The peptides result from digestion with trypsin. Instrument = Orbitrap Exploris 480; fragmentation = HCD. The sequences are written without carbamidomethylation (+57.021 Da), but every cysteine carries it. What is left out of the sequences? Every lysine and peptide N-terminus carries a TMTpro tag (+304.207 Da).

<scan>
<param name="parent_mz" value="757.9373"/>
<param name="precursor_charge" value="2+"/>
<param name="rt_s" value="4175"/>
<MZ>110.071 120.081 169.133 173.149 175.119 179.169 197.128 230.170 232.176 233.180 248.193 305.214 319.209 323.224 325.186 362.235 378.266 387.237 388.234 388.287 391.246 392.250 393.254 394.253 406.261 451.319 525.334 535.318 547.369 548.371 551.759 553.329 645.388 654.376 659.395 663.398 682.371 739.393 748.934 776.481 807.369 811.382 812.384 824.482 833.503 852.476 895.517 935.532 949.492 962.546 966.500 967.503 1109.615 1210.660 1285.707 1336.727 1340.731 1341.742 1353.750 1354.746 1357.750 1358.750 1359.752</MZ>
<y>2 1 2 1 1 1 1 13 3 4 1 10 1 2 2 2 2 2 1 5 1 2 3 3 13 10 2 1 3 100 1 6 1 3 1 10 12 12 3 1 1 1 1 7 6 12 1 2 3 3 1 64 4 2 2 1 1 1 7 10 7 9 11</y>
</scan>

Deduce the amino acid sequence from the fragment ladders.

The precursor is at m/z 757.9373, its charge is 2+, and its neutral mass is 1513.860 Da.

Stepping through the y ions from the C-terminus, beginning from water plus a proton (19.018):
y1 451.319: +432.301 = K(+304.21)
y2 548.371: +97.052 = P
y3 663.398: +115.027 = D
y4 776.481: +113.083 = L/I
y5 833.503: +57.022 = G
y6 962.546: +129.043 = E
y7 1109.615: +147.069 = F
From the final y ion to the whole peptide (MH+): 405.25 = T with the terminal +304.21

b ladder, starting at 1.007 for a proton, read from the N-terminus:
b1 406.261: +405.254 = T with the terminal +304.21
b2 553.329: +147.068 = F
b3 682.371: +129.042 = E
b4 739.393: +57.022 = G
b5 852.476: +113.083 = L/I
b6 967.503: +115.027 = D
Gap from the last b ion to MH+ - H2O: 529.35 = a gap that fits K(+304.21) + P (order open)

The peptide matched here is TFEGIDPK; its mass is calculated as 1513.864 Da. Telling L from I takes more than these masses.

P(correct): 99%
Peak labels:
120.081,Imm-F
305.214,cleaved tag
378.266,a1
406.261,b1
451.319,y1
525.334,a2
535.318,b2-H2O
548.371,y2
553.329,b2
645.388,y3-H2O
654.376,a3
663.398,y3
682.371,b3
739.393,b4
748.934,p-H2O²⁺
776.481,y4
824.482,a5
833.503,y5
852.476,b5
949.492,b6-H2O
962.546,y6
967.503,b6
1109.615,y7